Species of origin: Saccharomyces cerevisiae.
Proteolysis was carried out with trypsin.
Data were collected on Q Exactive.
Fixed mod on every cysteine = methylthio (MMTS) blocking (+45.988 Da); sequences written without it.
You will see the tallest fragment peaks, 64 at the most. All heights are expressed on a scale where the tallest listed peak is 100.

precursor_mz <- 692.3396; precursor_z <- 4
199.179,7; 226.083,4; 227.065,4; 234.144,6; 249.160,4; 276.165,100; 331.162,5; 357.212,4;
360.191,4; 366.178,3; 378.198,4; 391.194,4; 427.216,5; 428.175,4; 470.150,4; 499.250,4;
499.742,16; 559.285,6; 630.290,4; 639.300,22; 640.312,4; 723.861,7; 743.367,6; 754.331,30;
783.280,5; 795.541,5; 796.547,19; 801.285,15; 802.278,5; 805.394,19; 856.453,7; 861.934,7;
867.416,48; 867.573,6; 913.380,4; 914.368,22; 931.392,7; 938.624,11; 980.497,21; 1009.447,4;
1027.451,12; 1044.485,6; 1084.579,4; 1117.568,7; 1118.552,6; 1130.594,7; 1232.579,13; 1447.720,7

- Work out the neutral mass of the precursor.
  2765.329 Da, i.e. (m/z − 1.00728) × 4.

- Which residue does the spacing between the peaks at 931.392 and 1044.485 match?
  The two peaks differ by 113.093; this matches leucine or isoleucine (L/I), residue mass 113.084.

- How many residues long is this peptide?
  23 residues long.

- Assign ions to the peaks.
  y2+ = 276.17 | y3+ = 391.19 | y5+ = 639.30 | y6+ = 754.33 | y7+ = 867.42 | y8+ = 980.50 | y9+ = 1117.57 | y9++ = 559.29 | y10+ = 1232.58 | y12++ = 723.86 | y13++ = 805.39 | y14++ = 861.93 | b8+ = 931.39 | b9+ = 1044.49 | b2-H2O+ = 226.08 | b2-NH3+ = 227.07 | b4-H2O+ = 470.15 | b7-NH3+ = 801.29 | b8-H2O+ = 913.38 | b8-NH3+ = 914.37 | b9-NH3+ = 1027.45 | internal DSK = 331.16 | internal KDL = 357.21 | internal IYT-H2O = 360.19 | internal IDH = 366.18 | internal IYT = 378.20

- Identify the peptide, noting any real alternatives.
  QDEDSKDLIIYTIDHLIDTFDTR (0.99)